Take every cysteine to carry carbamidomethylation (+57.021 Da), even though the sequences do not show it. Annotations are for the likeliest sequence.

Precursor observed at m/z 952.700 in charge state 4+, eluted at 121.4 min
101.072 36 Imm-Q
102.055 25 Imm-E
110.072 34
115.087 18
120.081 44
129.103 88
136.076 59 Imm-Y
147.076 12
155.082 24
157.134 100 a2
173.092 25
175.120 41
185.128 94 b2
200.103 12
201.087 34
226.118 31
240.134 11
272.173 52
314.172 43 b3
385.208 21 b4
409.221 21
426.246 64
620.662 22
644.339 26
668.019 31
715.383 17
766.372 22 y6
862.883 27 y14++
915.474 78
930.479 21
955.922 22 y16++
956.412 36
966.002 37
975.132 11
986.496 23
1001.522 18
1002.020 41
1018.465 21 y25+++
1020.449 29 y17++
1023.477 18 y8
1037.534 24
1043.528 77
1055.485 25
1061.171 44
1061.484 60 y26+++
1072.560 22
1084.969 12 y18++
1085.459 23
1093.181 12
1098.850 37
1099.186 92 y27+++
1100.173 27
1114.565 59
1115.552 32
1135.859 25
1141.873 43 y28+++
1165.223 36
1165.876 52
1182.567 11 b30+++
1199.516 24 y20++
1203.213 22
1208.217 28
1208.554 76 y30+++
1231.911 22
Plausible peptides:
* LAEAQIEELRQ[+0.9840]KTQEEGEERAESEQEAYLRED (unlikely)
* LAEAQ[+0.9840]IEELRQKTQEEGEERAESEQEAYLRED (unlikely)
* LAEAQIEELRQKTQEEGEERAESEQEAYLRED at M+1 (unlikely)
Observed mass: 3806.771 Da

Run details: Source species: Homo sapiens. Experimental condition: material: peripheral blood mononuclear cells; treatment: inflammatory stimulation plus dexamethasone; extract: nuclear proteins; method: Q Exactive LC-MS/MS. Precursors were fragmented using HCD.